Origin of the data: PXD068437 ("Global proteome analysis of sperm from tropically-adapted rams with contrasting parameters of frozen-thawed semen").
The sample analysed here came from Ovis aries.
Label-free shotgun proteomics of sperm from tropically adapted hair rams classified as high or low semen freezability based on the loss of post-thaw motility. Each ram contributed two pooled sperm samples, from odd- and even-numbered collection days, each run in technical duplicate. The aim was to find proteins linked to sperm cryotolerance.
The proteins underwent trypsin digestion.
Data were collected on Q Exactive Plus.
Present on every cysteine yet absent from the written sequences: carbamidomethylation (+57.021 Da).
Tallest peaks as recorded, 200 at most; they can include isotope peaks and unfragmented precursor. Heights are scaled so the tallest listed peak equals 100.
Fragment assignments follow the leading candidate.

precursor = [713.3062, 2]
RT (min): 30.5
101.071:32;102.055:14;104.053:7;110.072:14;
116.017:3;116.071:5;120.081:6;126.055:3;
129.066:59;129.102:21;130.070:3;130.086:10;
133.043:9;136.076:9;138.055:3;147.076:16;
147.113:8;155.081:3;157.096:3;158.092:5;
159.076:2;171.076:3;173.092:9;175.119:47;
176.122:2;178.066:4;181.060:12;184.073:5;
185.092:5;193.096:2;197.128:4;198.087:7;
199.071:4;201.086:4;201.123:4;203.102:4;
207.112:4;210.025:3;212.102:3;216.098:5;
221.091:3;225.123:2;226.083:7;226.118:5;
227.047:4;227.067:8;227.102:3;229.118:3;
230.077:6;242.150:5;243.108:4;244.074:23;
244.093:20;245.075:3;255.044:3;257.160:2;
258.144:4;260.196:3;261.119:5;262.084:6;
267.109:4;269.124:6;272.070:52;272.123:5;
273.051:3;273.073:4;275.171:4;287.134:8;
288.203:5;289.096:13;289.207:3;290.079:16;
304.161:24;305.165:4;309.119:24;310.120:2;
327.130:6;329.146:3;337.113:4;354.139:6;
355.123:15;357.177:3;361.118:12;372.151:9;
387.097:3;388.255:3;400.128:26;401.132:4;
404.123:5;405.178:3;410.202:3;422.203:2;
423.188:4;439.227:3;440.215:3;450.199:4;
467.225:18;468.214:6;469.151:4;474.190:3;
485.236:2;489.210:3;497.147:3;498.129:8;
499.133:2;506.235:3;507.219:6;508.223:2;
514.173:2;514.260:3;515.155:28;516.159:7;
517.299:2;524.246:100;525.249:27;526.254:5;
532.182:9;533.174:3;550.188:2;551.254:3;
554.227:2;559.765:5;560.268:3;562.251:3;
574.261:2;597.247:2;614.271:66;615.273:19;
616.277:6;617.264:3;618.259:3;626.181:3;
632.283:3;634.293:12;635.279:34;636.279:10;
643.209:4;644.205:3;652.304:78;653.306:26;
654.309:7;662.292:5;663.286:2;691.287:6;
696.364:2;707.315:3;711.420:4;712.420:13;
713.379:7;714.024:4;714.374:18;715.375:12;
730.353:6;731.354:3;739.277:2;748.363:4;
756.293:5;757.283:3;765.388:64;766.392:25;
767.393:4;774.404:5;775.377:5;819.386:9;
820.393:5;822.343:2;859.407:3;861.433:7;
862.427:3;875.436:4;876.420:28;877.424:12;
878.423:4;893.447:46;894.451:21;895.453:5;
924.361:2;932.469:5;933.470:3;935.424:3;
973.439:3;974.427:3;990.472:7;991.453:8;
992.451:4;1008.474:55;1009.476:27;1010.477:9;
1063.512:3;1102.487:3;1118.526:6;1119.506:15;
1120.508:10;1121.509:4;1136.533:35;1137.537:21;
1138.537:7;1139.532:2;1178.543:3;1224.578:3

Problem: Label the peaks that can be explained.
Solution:
ion	m/z
imm(Q)	101.071
a1+	102.055
imm(C(cam))	133.043
imm(Y)	136.076
y1-NH3+	158.092
y1+	175.119
y1+ 13C	176.122
internal GY-CO	193.096
internal QD-CO	216.098
internal GY	221.091
internal QL	242.150
internal QD	244.093
a2+	262.084
b2-H2O+	272.070
b2-H2O+ 13C	273.073
y2-NH3+	287.134
internal CQ	289.096
b2+	290.079
y2+	304.161
y2+ 13C	305.165
internal DQL	357.177
internal QDQ	372.151
b3-H2O+	400.128
b3-H2O+ 13C	401.132
internal CQD	404.123
y3-NH3+	450.199
y3+	467.225
internal QDQL	485.236
y4-H2O+	506.235
y4-NH3+	507.219
y4-NH3+ 13C	508.223
b4-H2O+	515.155
b4-H2O+ 13C	516.159
y4+	524.246
y4+ 13C	525.249
y4+ 13C2	526.254
internal CQDQ	532.182
y9-H2O++	559.765
y9-H2O++ 13C	560.268
y5-H2O+	634.293
y5-NH3+	635.279
y5-NH3+ 13C	636.279
b5-H2O+	643.209
y5+	652.304
y5+ 13C	653.306
y5+ 13C2	654.309
y6-NH3+	748.363
b6-H2O+	756.293
b6-NH3+	757.283
y6+	765.388
y6+ 13C	766.392
y6+ 13C2	767.393
y7-H2O+	875.436
y7-NH3+	876.420
y7-NH3+ 13C	877.424
y7-NH3+ 13C2	878.423
y7+	893.447
y7+ 13C	894.451
y7+ 13C2	895.453
y8-H2O+	990.472
y8-NH3+	991.453
y8-NH3+ 13C	992.451
y8+	1008.474
y8+ 13C	1009.476
y8+ 13C2	1010.477
y9-H2O+	1118.526
y9-NH3+	1119.506
y9-NH3+ 13C	1120.508
y9-NH3+ 13C2	1121.509
y9+	1136.533
y9+ 13C	1137.537
y9+ 13C2	1138.537
y9+ 13C3	1139.532

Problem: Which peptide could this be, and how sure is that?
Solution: {"ECQDQLQGYER": "near certain, 99%"}

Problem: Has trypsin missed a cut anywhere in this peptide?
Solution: None present.

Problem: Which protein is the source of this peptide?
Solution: Outer dense fiber of sperm tails 2 (ODF2, A0AC11E7G9), residues 695 to 705.

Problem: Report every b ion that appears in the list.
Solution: b2.

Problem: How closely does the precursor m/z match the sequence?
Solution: The expected m/z is 713.3068, making the error -0.8 ppm.